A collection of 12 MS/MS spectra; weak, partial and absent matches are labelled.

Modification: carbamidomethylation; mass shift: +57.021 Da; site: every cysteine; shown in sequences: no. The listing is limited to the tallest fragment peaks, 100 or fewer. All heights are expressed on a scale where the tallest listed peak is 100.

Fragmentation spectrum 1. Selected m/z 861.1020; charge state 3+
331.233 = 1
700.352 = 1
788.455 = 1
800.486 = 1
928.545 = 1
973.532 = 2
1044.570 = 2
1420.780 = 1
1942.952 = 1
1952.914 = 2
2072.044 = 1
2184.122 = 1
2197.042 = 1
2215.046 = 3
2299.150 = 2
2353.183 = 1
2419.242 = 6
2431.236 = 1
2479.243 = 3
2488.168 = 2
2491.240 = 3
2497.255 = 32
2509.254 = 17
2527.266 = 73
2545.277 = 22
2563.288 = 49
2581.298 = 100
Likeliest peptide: EVDLKDYEDQQK[+162.0528]QLEQVIAK
Est. probability: 35%
Peak annotations: 331.233: y3 | 800.486: y7 | 928.545: y8 | 2353.183: y18 | 700.352: b6 | 2581.298: parent

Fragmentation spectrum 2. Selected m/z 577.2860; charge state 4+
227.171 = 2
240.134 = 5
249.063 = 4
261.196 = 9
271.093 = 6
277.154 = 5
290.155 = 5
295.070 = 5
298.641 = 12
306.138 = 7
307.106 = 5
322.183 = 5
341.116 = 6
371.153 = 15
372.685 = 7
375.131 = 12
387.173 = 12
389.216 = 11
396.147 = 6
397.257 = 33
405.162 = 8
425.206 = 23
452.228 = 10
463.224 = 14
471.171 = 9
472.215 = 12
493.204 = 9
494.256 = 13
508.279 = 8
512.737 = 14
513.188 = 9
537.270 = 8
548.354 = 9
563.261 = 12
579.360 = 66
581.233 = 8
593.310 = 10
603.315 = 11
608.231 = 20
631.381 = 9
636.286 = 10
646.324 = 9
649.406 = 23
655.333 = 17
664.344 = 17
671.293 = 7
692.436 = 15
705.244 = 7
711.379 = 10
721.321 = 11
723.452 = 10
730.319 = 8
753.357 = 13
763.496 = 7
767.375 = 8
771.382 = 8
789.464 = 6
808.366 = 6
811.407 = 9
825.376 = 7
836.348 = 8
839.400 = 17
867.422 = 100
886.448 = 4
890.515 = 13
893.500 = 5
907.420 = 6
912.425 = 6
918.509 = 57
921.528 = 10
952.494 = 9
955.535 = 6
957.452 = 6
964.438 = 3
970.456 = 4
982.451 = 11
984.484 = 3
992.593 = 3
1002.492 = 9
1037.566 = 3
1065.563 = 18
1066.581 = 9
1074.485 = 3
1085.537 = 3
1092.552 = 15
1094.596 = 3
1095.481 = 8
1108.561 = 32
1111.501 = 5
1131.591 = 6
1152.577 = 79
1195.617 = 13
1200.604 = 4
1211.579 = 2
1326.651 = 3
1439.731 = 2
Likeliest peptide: ILAHLTGT[-18.0106]EFMQDPDEEHLK
Est. probability: 55%
Lower-ranked matches: ILAHLTGTE[-18.0106]FMQDPDEEHLK (confidence 20%); ILAHLTGTEFMQD[-18.0106]PDEEHLK (confidence 5%)
Peak annotations for the first candidate: 397.257: y3 | 655.333: y5 | 867.422: y7 | 982.451: y8 | 227.171: b2 | 548.354: b5 | 649.406: b6 | 789.464: b8 | 918.509: b9 | 1065.563: b10 | 508.279: y4-H2O | 425.206: y7-H2O++ | 964.438: y8-H2O | 890.515: a9 | 375.131: internal MQD | 471.171: internal PDEE | 608.231: internal PDEEH | 721.321: internal PDEEHL

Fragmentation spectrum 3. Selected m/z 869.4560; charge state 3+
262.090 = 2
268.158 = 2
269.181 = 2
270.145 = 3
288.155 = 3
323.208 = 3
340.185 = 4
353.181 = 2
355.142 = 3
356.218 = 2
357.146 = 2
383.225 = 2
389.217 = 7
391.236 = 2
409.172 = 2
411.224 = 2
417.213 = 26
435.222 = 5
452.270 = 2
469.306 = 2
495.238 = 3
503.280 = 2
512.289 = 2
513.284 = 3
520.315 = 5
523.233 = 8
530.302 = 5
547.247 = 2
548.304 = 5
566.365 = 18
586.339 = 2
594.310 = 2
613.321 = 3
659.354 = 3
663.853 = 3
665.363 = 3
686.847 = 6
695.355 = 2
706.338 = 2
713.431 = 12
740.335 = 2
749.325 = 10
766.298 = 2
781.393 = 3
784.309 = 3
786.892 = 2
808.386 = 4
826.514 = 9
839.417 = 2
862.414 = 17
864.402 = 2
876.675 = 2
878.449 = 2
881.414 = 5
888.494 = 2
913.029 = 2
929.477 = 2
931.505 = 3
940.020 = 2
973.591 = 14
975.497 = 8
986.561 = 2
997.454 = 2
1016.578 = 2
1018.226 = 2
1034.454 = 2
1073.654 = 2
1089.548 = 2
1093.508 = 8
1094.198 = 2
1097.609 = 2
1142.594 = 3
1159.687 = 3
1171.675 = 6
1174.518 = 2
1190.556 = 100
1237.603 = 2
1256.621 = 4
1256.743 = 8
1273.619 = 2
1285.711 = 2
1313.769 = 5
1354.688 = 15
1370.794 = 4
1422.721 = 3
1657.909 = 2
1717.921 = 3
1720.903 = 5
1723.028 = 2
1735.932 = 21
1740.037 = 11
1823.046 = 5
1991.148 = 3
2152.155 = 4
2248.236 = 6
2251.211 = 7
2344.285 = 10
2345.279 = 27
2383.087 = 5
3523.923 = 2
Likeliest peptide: TCPPCPAPELLGGPSVFLFPPKPK
Est. probability: 99%
Peak annotations: 469.306: y4 | 566.365: y5 | 713.431: y6 | 826.514: y7 | 973.591: y8 | 1159.687: y10 | 1256.743: y11 | 1313.769: y12 | 1370.794: y13 | 1823.046: y17 | 1991.148: y19 | 2248.236: y21 | 2345.279: y22 | 262.090: b2 | 784.309: b7 | 766.298: b7-H2O | 323.208: internal PPK | 340.185: internal PEL | 355.142: internal CPP | 356.218: internal ELL | 411.224: internal APEL | 523.233: internal PPCPA

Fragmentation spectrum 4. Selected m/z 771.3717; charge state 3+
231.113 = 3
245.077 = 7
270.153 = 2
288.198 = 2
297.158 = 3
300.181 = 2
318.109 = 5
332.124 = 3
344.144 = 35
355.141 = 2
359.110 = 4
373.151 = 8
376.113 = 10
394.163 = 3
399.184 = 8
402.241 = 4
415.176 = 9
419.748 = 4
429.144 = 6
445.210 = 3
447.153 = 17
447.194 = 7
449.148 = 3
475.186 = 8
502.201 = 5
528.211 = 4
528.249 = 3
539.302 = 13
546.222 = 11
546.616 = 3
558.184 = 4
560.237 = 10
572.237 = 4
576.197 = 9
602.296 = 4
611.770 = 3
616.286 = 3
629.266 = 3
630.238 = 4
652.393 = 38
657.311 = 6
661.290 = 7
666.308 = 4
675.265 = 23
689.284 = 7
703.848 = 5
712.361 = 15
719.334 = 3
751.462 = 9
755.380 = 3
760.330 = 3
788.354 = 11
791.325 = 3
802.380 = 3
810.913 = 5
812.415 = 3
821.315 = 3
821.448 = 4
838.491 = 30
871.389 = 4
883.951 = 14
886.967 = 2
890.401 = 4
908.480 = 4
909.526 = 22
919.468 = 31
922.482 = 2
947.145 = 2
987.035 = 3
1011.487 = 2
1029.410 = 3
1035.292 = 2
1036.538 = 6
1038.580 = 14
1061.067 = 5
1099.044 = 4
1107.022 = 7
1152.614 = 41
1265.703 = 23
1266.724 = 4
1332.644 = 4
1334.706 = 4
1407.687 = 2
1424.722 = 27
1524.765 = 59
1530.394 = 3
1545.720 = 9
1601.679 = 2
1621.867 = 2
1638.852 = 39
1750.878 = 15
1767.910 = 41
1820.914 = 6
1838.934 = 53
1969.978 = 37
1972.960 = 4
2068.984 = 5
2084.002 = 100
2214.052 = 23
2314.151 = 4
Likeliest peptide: VEDM[+15.9949]AELT[-18.0106]CLNEASVLHNLR
Est. probability: 70%
Lower-ranked matches: VEDM[+15.9949]AE[-18.0106]LTCLNEASVLHNLR (confidence 15%)
Peak annotations for the first candidate: 288.198: y2 | 402.241: y3 | 539.302: y4 | 270.153: y4++ | 652.393: y5 | 751.462: y6 | 838.491: y7 | 419.748: y7++ | 909.526: y8 | 1038.580: y9 | 1152.614: y10 | 1265.703: y11 | 1621.867: y14 | 1750.878: y15 | 2084.002: y18 | 1107.022: y19++ | 344.144: b3 | 821.448: y7-NH3 | 1029.410: b9-H2O

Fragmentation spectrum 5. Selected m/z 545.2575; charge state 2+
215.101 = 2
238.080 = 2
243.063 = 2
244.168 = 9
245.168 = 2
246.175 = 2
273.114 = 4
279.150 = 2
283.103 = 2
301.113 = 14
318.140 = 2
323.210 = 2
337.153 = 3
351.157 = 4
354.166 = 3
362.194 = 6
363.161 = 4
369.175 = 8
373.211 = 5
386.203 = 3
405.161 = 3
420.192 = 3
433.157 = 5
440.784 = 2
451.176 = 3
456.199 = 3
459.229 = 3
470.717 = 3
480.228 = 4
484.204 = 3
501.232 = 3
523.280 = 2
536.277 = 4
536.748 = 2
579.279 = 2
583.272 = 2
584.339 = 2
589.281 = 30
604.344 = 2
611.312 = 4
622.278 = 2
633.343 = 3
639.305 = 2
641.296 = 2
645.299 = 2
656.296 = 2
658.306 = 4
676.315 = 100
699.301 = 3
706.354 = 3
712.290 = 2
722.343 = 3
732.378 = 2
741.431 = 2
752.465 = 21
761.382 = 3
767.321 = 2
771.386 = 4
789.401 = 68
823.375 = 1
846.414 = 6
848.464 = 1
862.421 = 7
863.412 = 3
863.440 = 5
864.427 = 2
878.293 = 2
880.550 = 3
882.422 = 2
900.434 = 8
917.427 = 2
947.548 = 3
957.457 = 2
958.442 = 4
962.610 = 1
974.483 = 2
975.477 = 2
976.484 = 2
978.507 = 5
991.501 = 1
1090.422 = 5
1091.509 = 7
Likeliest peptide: N[+0.9840]GQISSEEPK
Est. probability: 98%
Peak annotations: 244.168: y2 | 373.211: y3 | 589.281: y5 | 676.315: y6 | 789.401: y7 | 459.229: y8++ | 974.483: y9 | 301.113: b3 | 501.232: b5 | 658.306: y6-H2O | 771.386: y7-H2O | 386.203: y7-H2O++ | 900.434: y8-NH3 | 957.457: y9-NH3 | 283.103: b3-H2O | 484.204: b5-NH3 | 699.301: b7-H2O | 273.114: a3 | 536.748: parent-NH3++ | 433.157: internal SSEE

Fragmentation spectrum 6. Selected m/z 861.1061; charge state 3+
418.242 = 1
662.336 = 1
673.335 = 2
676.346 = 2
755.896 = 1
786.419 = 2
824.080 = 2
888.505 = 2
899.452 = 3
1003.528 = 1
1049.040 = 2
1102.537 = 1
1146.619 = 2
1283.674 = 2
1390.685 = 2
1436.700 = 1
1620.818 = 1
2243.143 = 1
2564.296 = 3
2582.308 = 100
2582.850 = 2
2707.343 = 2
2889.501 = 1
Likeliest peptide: LQ[+0.9840]VEHPVTECITGLDLVQEMIR
Est. probability: 50%
Peak annotations: 676.346: y5 | 888.505: y7 | 1003.528: y8 | 786.419: b7-H2O | 1390.685: b12-H2O

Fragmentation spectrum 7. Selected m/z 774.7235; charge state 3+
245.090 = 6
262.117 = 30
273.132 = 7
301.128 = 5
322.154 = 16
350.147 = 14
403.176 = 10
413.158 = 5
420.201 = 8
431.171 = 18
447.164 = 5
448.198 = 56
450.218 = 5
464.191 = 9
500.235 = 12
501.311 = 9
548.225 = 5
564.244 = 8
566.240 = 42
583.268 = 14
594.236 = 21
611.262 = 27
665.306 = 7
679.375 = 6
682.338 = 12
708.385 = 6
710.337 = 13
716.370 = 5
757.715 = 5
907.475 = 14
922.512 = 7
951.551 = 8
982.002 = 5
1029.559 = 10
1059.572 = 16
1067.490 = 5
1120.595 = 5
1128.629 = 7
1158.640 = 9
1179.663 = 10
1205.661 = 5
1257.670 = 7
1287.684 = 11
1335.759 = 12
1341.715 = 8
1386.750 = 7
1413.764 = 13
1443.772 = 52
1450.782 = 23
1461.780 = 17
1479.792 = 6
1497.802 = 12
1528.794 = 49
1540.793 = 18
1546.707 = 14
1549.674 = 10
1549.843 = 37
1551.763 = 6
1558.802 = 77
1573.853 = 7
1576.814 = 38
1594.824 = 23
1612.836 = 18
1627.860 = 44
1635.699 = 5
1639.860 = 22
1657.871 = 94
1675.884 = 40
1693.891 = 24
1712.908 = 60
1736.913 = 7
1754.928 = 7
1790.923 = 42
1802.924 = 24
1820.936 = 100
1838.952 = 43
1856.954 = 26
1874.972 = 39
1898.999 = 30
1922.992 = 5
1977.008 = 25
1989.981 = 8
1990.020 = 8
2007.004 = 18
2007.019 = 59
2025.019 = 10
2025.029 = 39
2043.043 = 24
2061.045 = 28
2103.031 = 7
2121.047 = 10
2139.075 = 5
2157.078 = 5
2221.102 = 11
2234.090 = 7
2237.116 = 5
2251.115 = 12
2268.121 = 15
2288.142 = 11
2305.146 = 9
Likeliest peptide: unassigned

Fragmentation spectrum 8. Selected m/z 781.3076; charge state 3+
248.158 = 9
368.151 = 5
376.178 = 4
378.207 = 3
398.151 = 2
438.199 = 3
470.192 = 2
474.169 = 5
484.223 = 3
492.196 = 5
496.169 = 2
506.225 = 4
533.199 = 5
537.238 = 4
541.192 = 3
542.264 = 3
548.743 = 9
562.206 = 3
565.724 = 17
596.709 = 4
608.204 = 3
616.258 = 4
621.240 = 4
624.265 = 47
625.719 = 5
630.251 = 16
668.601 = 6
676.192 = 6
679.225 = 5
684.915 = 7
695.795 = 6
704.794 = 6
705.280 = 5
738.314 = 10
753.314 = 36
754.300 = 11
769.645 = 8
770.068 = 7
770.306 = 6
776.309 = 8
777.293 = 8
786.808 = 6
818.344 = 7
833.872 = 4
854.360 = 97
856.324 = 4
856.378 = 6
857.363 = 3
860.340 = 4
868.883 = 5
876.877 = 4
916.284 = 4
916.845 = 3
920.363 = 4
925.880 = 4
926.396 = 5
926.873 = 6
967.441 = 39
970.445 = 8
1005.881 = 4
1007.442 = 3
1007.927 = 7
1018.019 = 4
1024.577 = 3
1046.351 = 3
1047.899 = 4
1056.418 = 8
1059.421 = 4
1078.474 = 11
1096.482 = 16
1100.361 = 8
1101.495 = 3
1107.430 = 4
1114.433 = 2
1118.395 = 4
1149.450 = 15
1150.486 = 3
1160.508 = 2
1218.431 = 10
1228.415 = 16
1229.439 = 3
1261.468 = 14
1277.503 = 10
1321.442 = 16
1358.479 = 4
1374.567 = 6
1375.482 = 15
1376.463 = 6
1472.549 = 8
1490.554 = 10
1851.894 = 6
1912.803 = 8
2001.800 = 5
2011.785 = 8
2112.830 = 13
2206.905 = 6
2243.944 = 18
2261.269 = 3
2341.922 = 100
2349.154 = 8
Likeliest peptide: ETTCSKES[+79.9663]NEELTESCETK
Est. probability: 80%
Lower-ranked matches: ETTCS[+79.9663]KESNEELTESCETK (confidence 20%)
Peak annotations for the first candidate: 248.158: y2 | 537.238: y4 | 624.265: y5 | 753.314: y6 | 854.360: y7 | 967.441: y8 | 484.223: y8++ | 1096.482: y9 | 548.743: y9++ | 925.880: y15++ | 1005.881: y16++ | 1056.418: y17++ | 1375.482: b11 | 1047.899: b17++ | 368.151: y6-H2O++ | 1078.474: y9-H2O | 704.794: y12-H3PO4++ | 876.877: y15-H3PO4++ | 1912.803: y16-H3PO4 | 1007.442: y17-H3PO4++ | 474.169: b4-H2O | 818.344: b7-H2O | 1100.361: b9-NH3 | 1228.415: b10-H2O | 1277.503: b11-H3PO4 | 679.225: b11-H2O++ | 695.795: b12-H3PO4++ | 786.808: b13-NH3++ | 2341.922: parent

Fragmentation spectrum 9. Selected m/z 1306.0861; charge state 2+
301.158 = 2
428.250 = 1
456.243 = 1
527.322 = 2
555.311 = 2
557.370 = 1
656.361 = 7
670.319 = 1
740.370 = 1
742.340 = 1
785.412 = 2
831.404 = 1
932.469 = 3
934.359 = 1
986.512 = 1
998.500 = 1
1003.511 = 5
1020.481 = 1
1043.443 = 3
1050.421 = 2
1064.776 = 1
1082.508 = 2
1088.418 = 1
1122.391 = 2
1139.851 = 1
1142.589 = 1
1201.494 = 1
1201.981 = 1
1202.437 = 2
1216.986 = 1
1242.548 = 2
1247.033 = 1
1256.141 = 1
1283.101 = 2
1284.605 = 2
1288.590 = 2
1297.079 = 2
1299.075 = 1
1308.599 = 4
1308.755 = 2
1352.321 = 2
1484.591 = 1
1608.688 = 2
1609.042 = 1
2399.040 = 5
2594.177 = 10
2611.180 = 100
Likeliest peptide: unassigned

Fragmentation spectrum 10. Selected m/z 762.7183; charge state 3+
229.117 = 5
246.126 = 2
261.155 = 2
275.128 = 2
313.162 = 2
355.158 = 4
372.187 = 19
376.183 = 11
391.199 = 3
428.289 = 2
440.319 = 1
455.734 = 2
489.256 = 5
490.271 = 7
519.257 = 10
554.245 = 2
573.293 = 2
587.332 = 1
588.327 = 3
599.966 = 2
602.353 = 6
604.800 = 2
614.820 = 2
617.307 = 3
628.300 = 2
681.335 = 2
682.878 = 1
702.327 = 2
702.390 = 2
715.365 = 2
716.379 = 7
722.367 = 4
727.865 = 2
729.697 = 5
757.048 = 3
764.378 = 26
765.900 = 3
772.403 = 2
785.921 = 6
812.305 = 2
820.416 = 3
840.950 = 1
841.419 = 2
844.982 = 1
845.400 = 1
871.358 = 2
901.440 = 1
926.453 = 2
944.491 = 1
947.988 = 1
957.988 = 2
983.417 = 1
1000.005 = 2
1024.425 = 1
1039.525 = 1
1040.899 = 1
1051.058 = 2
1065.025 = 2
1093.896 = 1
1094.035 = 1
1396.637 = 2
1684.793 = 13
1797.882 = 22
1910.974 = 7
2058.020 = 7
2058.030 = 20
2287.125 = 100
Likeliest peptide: VEFLLN[+0.9840]AHSSKDEVQ[+0.9840]NAVQR
Est. probability: 70%
Lower-ranked matches: VEFLLN[+0.9840]AHSSKDEVQN[+0.9840]AVQR (confidence 10%); VEFLLN[+0.9840]AHSSKDEVQNAVQ[+0.9840]R (confidence 5%)
Peak annotations for the first candidate: 587.332: y5 | 716.379: y6 | 944.491: y8 | 681.335: y12++ | 1684.793: y15 | 1797.882: y16 | 1910.974: y17 | 2058.030: y18 | 1094.035: y19++ | 729.697: y19+++ | 229.117: b2 | 376.183: b3 | 602.353: b5 | 926.453: y8-H2O | 841.419: b15-H2O++ | 757.048: parent-NH3+++

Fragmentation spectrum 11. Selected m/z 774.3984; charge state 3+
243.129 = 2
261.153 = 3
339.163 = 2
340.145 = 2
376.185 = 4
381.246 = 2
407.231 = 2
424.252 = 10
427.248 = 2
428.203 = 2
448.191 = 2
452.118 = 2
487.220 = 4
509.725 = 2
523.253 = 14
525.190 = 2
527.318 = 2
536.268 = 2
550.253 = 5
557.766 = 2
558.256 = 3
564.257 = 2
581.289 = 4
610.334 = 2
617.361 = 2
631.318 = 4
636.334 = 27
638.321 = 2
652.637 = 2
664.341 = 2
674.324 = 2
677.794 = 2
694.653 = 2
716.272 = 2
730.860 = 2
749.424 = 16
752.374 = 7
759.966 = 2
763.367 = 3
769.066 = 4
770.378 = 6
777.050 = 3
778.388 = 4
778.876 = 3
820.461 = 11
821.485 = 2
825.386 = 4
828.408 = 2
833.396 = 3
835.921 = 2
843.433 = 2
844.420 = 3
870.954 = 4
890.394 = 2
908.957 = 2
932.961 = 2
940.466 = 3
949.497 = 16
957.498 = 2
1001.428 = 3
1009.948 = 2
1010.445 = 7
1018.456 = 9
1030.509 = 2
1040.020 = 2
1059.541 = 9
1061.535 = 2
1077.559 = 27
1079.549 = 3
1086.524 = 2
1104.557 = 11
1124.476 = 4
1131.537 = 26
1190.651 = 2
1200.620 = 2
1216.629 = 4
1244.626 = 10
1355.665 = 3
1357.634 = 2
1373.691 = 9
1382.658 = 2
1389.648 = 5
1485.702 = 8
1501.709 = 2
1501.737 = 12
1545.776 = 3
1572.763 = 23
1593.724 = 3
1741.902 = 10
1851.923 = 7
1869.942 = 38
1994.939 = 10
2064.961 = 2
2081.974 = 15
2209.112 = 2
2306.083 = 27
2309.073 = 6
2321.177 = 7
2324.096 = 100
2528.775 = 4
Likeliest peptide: ID[-18.0106]QLEGDHQLIQEALIFDNK
Est. probability: 75%
Lower-ranked matches: IDQLE[-18.0106]GDHQLIQEALIFDNK (confidence 10%)
Peak annotations for the first candidate: 261.153: y2 | 376.185: y3 | 523.253: y4 | 636.334: y5 | 749.424: y6 | 820.461: y7 | 949.497: y8 | 1077.559: y9 | 1190.651: y10 | 870.954: y15++ | 1869.942: y16 | 1104.557: y19++ | 339.163: b3 | 581.289: b5 | 638.321: b6 | 890.394: b8 | 1018.456: b9 | 509.725: b9++ | 1131.537: b10 | 1244.626: b11 | 1501.737: b13 | 1572.763: b14 | 843.433: b15++ | 1059.541: y9-H2O | 1851.923: y16-H2O | 564.257: b5-NH3 | 1001.428: b9-NH3 | 557.766: b10-NH3++ | 1355.665: b12-NH3 | 778.388: b14-NH3++ | 1216.629: a11 | 2321.177: parent

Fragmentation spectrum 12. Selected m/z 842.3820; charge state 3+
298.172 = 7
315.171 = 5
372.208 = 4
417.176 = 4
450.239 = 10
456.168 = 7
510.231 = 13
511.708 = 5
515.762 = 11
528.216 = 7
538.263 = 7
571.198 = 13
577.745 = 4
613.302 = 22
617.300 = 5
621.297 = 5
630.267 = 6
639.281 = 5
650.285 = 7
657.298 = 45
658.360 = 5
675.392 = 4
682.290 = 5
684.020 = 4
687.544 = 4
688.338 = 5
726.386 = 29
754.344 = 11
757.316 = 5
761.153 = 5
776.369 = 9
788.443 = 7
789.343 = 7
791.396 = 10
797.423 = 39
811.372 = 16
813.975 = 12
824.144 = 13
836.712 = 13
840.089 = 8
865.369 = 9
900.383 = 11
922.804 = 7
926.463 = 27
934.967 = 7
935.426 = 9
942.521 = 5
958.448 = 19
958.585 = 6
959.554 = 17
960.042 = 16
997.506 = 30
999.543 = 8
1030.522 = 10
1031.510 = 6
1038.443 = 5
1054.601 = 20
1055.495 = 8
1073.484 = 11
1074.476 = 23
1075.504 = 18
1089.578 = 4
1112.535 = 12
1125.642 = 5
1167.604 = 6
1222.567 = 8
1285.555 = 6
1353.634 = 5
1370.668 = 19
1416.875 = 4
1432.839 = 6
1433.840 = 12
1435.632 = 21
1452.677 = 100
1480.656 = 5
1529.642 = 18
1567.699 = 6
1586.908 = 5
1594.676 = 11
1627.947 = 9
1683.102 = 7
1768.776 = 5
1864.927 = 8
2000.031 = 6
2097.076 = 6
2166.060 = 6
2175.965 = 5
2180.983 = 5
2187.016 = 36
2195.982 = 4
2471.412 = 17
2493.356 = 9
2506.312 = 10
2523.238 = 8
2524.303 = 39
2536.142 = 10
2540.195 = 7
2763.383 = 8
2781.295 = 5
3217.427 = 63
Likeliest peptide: GSIHDFPGFDPN[+0.9840]QDAEALYTAMK
Est. probability: 95%
Peak annotations: 450.239: y4 | 613.302: y5 | 726.386: y6 | 797.423: y7 | 926.463: y8 | 997.506: y9 | 1112.535: y10 | 1452.677: y13 | 1567.699: y14 | 510.231: b5 | 657.298: b6 | 754.344: b7 | 811.372: b8 | 958.448: b9 | 1073.484: b10 | 1285.555: b12 | 900.383: b17++ | 1038.443: b19++ | 1222.567: y11-H2O | 1435.632: y13-NH3 | 639.281: b6-H2O | 836.712: parent-NH3+++ | 417.176: internal DFPG

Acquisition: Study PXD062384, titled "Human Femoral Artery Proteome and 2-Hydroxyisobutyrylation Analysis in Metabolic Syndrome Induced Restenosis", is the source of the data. Material from Homo sapiens was analysed. Digest: trypsin. The experiment used timsTOF Pro as its mass spectrometer. Fragment m/z values are singly charged equivalents where a charge could be assigned, and as recorded otherwise.